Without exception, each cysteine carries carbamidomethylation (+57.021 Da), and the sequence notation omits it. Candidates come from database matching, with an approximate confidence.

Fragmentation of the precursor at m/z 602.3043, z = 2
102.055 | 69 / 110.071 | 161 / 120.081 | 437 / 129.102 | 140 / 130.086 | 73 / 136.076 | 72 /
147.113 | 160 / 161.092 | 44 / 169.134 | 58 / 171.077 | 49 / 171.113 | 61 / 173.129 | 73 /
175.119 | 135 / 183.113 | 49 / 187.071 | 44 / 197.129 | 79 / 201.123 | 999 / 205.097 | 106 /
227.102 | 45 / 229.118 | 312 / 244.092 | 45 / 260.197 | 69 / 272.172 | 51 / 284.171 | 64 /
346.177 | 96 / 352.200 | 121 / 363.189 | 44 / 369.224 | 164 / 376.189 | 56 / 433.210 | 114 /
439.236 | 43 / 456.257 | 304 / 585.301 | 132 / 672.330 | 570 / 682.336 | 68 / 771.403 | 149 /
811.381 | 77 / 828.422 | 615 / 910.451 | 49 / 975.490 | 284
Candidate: DIFGVSESPPR (prob. 99%)
Modified residues: none | Molecular formula: C53H82N14O18 | Mass error: +0.7 ppm | Order not shown by the fragments: D1-I2
Peaks accounted for: 102.055 Imm-E | 120.081 Imm-F | 175.119 y1+ | 201.123 a2+ | 205.097 int(FG) | 229.118 b2+ | 272.172 y2+ | 352.200 y3-NH3+ | 369.224 y3+ | 376.189 b3+ | 433.210 b4+ | 439.236 y4-NH3+ | 456.257 y4+ | 585.301 y5+ | 672.330 y6+ | 771.403 y7+ | 828.422 y8+ | 975.490 y9+

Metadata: The sample: run type: standard. Acquired with HCD fragmentation. Source: synthetic peptides.